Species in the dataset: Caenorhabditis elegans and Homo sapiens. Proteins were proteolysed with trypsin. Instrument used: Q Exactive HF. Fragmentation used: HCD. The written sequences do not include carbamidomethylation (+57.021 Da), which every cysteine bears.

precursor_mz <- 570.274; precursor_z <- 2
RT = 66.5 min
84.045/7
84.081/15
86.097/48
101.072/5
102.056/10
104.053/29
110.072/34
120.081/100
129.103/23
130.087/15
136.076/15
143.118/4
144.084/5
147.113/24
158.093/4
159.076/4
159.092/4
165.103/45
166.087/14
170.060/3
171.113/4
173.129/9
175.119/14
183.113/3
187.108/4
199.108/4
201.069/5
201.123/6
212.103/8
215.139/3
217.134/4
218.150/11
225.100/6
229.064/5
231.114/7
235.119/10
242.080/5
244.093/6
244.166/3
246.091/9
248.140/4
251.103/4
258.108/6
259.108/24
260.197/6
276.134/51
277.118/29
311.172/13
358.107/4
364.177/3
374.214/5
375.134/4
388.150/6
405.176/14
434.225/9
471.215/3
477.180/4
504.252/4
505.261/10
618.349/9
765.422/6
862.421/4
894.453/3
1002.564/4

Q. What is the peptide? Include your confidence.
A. {"MNEFLASEAK": "99%"}

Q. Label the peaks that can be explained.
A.
84.05  immonium E-H2O
84.08  immonium K-NH3
86.10  immonium L/I
102.06  immonium E
104.05  immonium M
120.08  immonium F
129.10  y1-H2O
130.09  y1-NH3
147.11  y1
201.12  y2-NH3
218.15  y2
229.06  b2-NH3
246.09  b2
358.11  b3-NH3
375.13  b3
434.23  y4
505.26  y5
618.35  y6
765.42  y7
894.45  y8

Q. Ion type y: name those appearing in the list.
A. y1, y2, y4, y5, y6, y7 and y8.